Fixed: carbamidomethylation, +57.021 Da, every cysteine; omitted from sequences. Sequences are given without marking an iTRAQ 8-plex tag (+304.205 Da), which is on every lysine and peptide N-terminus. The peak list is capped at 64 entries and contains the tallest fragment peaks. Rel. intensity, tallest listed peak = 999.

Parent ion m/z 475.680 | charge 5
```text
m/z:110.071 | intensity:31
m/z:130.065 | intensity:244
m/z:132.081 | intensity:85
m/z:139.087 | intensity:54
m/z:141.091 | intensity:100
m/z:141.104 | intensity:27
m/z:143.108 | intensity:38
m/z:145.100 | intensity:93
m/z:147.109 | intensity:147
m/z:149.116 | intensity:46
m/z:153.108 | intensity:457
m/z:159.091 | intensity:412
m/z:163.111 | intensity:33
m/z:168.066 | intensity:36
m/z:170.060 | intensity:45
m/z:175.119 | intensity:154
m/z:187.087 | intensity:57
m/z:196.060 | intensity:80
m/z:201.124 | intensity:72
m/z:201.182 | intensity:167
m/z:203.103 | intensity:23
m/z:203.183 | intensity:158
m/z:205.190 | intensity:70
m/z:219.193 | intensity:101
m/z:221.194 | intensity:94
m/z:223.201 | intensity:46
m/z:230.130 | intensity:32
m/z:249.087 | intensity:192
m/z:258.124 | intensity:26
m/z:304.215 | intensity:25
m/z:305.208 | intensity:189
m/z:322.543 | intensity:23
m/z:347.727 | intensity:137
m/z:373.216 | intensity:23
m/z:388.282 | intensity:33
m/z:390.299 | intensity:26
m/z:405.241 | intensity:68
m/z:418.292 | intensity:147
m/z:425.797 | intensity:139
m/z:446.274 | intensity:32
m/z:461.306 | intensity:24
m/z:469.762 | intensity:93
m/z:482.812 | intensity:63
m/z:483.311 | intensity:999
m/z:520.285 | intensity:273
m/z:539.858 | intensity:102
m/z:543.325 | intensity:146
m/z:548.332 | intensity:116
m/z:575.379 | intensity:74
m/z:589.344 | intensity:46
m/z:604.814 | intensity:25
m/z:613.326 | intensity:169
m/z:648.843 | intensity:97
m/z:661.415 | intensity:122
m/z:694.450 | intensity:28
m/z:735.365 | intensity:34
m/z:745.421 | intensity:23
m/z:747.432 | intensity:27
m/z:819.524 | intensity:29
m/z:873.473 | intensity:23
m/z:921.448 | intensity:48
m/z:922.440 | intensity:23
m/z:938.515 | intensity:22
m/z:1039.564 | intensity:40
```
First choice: IKDIAWTEDSKR
Probability: 99%
Mods: only the fixed ones
Molecular formula: C85[13C]21H176N27[15N]3O30
Calculated monoisotopic mass: 2373.3784 Da
Share of listed intensity explained: 50%
Cleavages seen: 11 of 11
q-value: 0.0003
Observed mass: 2373.364 Da
Order not shown by the fragments: none
Peak assignments: imm. W 159.091; y1 175.119; internal AW-CO 230.130; internal AW 258.124; y2^2+ 304.215; y3^2+ 347.727; a1 390.299; y4^2+ 405.241; b1 418.292; b2^2+ 425.797; y5^2+ 469.762; b3^2+ 483.311; y6^2+ 520.285; b4^2+ 539.858; internal KD 548.332; b5^2+ 575.379; y7-NH3^2+ 604.814; y7^2+ 613.326; y8^2+ 648.843; internal KDI 661.415; y3 694.450; y5 938.515; y6 1039.564

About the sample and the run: In terms of species, the sample is from Capra hircus. The peptides result from digestion with trypsin. Acquisition was done on Q Exactive HF.